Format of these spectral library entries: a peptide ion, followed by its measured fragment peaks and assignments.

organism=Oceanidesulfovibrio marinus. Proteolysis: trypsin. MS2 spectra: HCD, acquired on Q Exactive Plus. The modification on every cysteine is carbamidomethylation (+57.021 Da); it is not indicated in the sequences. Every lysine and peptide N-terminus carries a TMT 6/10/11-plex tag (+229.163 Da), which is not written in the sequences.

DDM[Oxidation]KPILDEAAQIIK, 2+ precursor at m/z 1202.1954
133.573 ... 5
133.580 ... 3
133.629 ... 4
133.635 ... 2
176.160 ... 1
230.170 ... 9 "intact tag"
248.181 ... 1
292.558 ... 1
300.537 ... 1
300.663 ... 1
300.684 ... 1
301.243 ... 2
301.658 ... 2
345.197 ... 3 "b1"
376.275 ... 20 "y1"
460.224 ... 8 "b2"
489.359 ... 10 "y2"
602.445 ... 4 "y3"
730.502 ... 3 "y4"
801.539 ... 2 "y5"
866.443 ... 1
869.477 ... 2
872.583 ... 2 "y6"
899.070 ... 1 "y12++"
900.518 ... 4 "b4-CH4SO"
901.468 ... 5 "b12++"
926.017 ... 1
940.585 ... 7 "y13-CH4SO++"
958.017 ... 4 "b13++"
964.514 ... 5 "b4"
972.585 ... 8 "y13++"
982.561 ... 2
998.096 ... 4 "y14-CH4SO++"
1001.618 ... 10 "y7"
1014.561 ... 3 "b14++"
1030.100 ... 6 "y14++"
1091.636 ... 3
1116.649 ... 2 "y8"
1123.130 ... 2
1123.631 ... 3
1135.152 ... 1
1148.112 ... 2
1161.188 ... 3
1161.704 ... 2
1169.698 ... 11
1170.194 ... 100 "parent-CH4SO++"
1192.689 ... 1
1193.188 ... 9 "parent-H2O++"
1194.680 ... 1
1229.731 ... 1 "y9"
1287.738 ... 2 "b7"
1338.767 ... 3 "b8-CH4SO"
1402.765 ... 4 "b8"
1439.867 ... 6 "y11"
1801.943 ... 1 "b12"
1851.020 ... 1 "b13-CH4SO"
1880.171 ... 1 "y13-CH4SO"
1915.025 ... 2 "b13"
1944.150 ... 1 "y13"
1964.102 ... 1 "b14-CH4SO"
2028.102 ... 2 "b14"
2182.253 ... 2
2245.251 ... 2
2246.244 ... 3
Conf.: confident

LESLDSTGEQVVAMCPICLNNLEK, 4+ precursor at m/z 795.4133
101.071 ... 11 "immonium Q"
133.043 ... 32 "immonium C(cam)"
149.074 ... 10
183.149 ... 22
187.071 ... 45 "int(GE)"
200.139 ... 10 "int(QV-CO)"
220.612 ... 12
228.134 ... 12 "int(QV)"
230.170 ... 28 "intact tag"
240.098 ... 12 "int(EQ-H2O)"
258.108 ... 14 "int(EQ)"
288.119 ... 11 "int(TGE)"
292.078 ... 16 "int(MC)"
315.129 ... 22 "int(GEQ)"
363.115 ... 13 "int(AMC)"
371.174 ... 40 "int(CPI)"
376.275 ... 93 "y1"
460.224 ... 10
470.252 ... 18
472.295 ... 11 "b2"
473.328 ... 35
474.765 ... 13
479.258 ... 26
489.359 ... 30
498.764 ... 10
503.209 ... 10
505.318 ... 100 "y2"
507.769 ... 41
563.285 ... 14
572.289 ... 13
579.829 ... 10
581.296 ... 28
602.443 ... 16
618.402 ... 31 "y3"
636.376 ... 14
645.327 ... 15
665.373 ... 29 "y9++"
672.413 ... 16 "b4"
693.888 ... 52
694.859 ... 54
730.504 ... 11
732.445 ... 26 "y4"
744.397 ... 10
745.389 ... 27 "y10++"
758.408 ... 22
787.439 ... 39 "b5"
790.464 ... 14
801.539 ... 12
829.450 ... 38
846.488 ... 36 "y5"
874.472 ... 28 "b6"
893.476 ... 35
950.019 ... 20
959.573 ... 17 "y6"
975.520 ... 36 "b7"
1001.620 ... 13
1032.540 ... 27 "b8"
1100.604 ... 27
1115.134 ... 17
1115.632 ... 27
1119.601 ... 28 "y7"
1161.585 ... 25 "b9"
1289.641 ... 17 "b10"
1329.740 ... 21 "y9"
Conf.: confident

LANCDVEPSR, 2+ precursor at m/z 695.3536
112.087 ... 6 "immonium R-NH3"
157.108 ... 4 "y1-H2O"
158.092 ... 5 "y1-NH3"
166.053 ... 6
173.150 ... 2
173.833 ... 9
173.843 ... 7
173.958 ... 4
173.968 ... 3
175.119 ... 44 "y1"
175.156 ... 2
176.159 ... 5
185.092 ... 4 "int(PS)"
188.160 ... 3
202.118 ... 4
230.170 ... 50 "intact tag"
245.124 ... 6 "y2-NH3"
248.181 ... 3
299.170 ... 4
315.259 ... 19 "a1"
324.166 ... 4
329.116 ... 3
338.181 ... 10
341.193 ... 4 "y3-H2O"
342.176 ... 41 "y3-NH3"
343.254 ... 39 "b1"
359.203 ... 100 "y3"
386.296 ... 3 "a2"
391.703 ... 3
392.204 ... 3
402.199 ... 4
414.291 ... 17 "b2"
471.219 ... 3 "y4-NH3"
488.246 ... 6 "y4"
491.262 ... 7
491.765 ... 8
524.797 ... 5
528.333 ... 10 "b3"
587.314 ... 88 "y5"
631.320 ... 7
644.344 ... 7
649.848 ... 7
663.347 ... 3
663.870 ... 4
680.347 ... 3
686.348 ... 18 "parent-H2O++"
686.843 ... 29 "parent-NH3++"
688.363 ... 5 "b4"
702.339 ... 4 "y6"
731.406 ... 3
802.391 ... 3
803.391 ... 80 "b5"
862.371 ... 4 "y7"
902.460 ... 14 "b6"
976.416 ... 10 "y8"
1003.509 ... 9 "a7"
1031.502 ... 59 "b7"
1047.452 ... 28 "y9"
1160.536 ... 9
1214.549 ... 4
1215.582 ... 6 "b9"
1231.574 ... 21
1232.573 ... 34
1235.581 ... 16
Conf.: confident